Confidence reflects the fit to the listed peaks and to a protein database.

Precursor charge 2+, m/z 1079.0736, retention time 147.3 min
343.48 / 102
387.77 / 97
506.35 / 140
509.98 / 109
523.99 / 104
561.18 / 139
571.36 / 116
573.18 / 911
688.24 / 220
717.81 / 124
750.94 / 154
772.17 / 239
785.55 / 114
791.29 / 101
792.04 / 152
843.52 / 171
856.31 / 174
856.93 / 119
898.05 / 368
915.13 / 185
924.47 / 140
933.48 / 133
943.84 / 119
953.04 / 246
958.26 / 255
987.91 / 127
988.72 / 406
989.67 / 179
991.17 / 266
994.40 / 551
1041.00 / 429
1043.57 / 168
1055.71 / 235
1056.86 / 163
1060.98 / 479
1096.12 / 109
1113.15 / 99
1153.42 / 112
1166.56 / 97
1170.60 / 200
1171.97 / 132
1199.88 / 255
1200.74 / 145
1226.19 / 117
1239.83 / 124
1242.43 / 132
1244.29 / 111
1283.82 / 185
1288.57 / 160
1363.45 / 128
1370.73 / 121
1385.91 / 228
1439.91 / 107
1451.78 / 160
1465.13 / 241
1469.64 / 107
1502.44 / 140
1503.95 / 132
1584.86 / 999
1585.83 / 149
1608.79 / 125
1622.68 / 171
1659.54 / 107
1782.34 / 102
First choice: (tmt)-IAVGSDADIVIWDPEATR, confident
Mods: a TMT 6/10/11-plex tag on the N-terminus; Matched intensity: 33%; Backbone bonds with an ion: 9 of 17; Protein: Dihydropyrimidinase (Dpys, Q9EQF5); Protein's organism: Mus musculus; Order not shown by the fragments: A2-S5, I9-V10, P14-R18
Ions assigned: b13 1584.86 | y5 573.18 | b8 958.26 | b6 772.17 | y12 1385.91 | y6 688.24 | b10 1170.60 | b11 1283.82 | y7-H2O 856.31 | b7 843.52 | b12-H2O 1451.78 | y13 2+ 750.94 | b13 isotope 1585.83 | b12 1469.64 | b1 343.48

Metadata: Organism(s): Mus musculus. The sample: material: liver; strain: Collaborative Cross inbred strains (mixed); mixed: 10 Collaborative Cross mice of both sexes plus pooled reference channel. Enzyme used for proteolysis: trypsin. Spectra were acquired by CID fragmentation; the instrument was Orbitrap Fusion Lumos. Fragment m/z values are accurate only to about 0.5.